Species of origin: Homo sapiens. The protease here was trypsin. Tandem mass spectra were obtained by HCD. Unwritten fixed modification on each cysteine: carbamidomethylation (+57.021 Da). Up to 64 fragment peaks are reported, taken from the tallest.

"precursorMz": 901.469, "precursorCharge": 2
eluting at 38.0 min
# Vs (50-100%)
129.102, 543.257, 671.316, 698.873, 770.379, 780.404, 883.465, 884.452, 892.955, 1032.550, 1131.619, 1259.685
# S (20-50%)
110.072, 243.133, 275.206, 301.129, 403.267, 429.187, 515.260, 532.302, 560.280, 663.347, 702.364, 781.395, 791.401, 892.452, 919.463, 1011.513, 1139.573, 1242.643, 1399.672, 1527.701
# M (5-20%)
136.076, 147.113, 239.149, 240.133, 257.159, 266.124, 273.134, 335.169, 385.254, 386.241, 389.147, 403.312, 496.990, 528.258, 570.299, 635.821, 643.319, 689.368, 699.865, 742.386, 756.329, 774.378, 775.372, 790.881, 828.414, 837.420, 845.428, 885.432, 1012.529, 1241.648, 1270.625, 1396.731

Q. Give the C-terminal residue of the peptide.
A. K = lysine.

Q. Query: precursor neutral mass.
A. The m/z less the proton mass (1.00728), all multiplied by 2, is 1800.923 Da.

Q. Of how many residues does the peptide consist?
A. It has 14 residues.

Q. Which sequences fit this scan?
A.
  LEYHQVIQQMEQKK - 99%

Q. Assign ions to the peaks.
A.
  147.113 y1 +K
  275.206 y2 +K
  403.267 y3 +Q
  532.302 y4 +E
  663.347 y5 +M
  791.401 y6 +Q
  919.463 y7 +Q
  1032.550 y8 +I
  1131.619 y9 +V
  1259.685 y10 +Q
  1396.731 y11 +H
  698.873 y11++
  780.404 y12++ +Y
  243.133 b2 +LE
  543.257 b4 +YH
  671.316 b5 +Q
  770.379 b6 +V
  883.465 b7 +I
  1011.513 b8 +Q
  1139.573 b9 +Q
  570.299 b9++
  1270.625 b10 +M
  635.821 b10++
  1399.672 b11 +E
  1527.701 b12 +Q
  828.414 b13++ +K
  129.102 y1-H2O
  385.254 y3-H2O
  386.241 y3-NH3
  774.378 y6-NH3
  1241.648 y10-H2O
  1242.643 y10-NH3
  515.260 a4
  643.319 a5
  742.386 a6
  892.452 prec-H2O++
  892.955 prec-NH3++
  257.159 int. QK
  266.124 int. HQ
  273.134 int. YH-CO
  301.129 int. YH
  389.147 int. QME
  429.187 int. YHQ
  528.258 int. YHQV
  110.072 immonium H
  136.076 immonium Y